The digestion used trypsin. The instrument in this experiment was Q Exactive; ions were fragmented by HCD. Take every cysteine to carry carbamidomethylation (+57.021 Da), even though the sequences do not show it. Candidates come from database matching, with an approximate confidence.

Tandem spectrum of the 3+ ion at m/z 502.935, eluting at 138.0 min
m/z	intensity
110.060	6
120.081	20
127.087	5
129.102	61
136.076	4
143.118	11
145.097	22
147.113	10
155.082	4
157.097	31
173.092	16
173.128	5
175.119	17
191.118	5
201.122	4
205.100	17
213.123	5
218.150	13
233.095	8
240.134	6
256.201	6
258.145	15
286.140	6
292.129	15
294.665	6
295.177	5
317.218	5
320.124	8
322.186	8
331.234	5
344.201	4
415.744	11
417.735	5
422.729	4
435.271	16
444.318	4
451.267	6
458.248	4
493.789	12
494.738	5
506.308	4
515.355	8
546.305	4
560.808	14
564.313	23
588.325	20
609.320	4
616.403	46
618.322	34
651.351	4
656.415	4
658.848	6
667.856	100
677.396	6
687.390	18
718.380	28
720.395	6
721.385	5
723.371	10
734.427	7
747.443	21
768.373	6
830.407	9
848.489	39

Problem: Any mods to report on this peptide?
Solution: None to report.

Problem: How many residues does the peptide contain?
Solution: It contains 13 residues.

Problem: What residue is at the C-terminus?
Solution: Arginine [R].

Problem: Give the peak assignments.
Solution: 120.08 imm. F, 145.10 a2, 155.08 b2-H2O, 173.09 b2, 175.12 y1, 322.19 y2, 435.27 y3, 546.31 y4-H2O, 560.81 y9++, 564.31 y4, 609.32 y10-H2O++, 618.32 y10++, 658.85 y11-H2O++, 667.86 y11++, 677.40 y5, 718.38 y12++, 830.41 b8

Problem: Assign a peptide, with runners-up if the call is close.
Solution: ATVDRETGLELFR (confidence 99%)
Further peaks fit a co-eluting peptide: GVTMTALLAK (2+, m/z 502.79): 147.11 y1, 157.10 b2, 218.15 y2, 258.15 b3, 331.23 y3, 444.32 y4, 515.36 y5, 616.40 y6, 747.44 y7, 848.49 y8